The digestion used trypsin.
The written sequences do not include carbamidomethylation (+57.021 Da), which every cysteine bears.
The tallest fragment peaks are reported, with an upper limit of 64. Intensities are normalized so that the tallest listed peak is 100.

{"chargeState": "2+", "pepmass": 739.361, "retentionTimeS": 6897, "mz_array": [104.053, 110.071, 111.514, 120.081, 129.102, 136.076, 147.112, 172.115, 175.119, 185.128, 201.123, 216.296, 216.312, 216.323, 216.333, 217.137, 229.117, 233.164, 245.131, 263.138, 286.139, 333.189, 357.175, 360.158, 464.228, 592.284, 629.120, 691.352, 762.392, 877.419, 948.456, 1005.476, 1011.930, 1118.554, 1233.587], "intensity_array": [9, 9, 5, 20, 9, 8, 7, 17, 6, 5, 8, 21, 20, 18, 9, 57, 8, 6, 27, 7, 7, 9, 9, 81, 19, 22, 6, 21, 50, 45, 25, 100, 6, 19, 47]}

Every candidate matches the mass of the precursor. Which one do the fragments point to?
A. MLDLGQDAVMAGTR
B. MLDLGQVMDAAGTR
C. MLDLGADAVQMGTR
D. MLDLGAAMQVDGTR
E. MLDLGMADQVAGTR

Pick C, MLDLGADAVQMGTR.

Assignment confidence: confident, 99%
Annotated peaks: 104.053: immonium M; 175.119: y(1); 201.123: int. LD-CO; 217.137: a(2); 229.117: int. LD; 245.131: b(2); 286.139: int. DLG; 333.189: y(3); 357.175: int. DLGA; 360.158: b(3); 464.228: y(4); 592.284: y(5); 691.352: y(6); 762.392: y(7); 877.419: y(8); 948.456: y(9); 1005.476: y(10); 1118.554: y(11); 1233.587: y(12)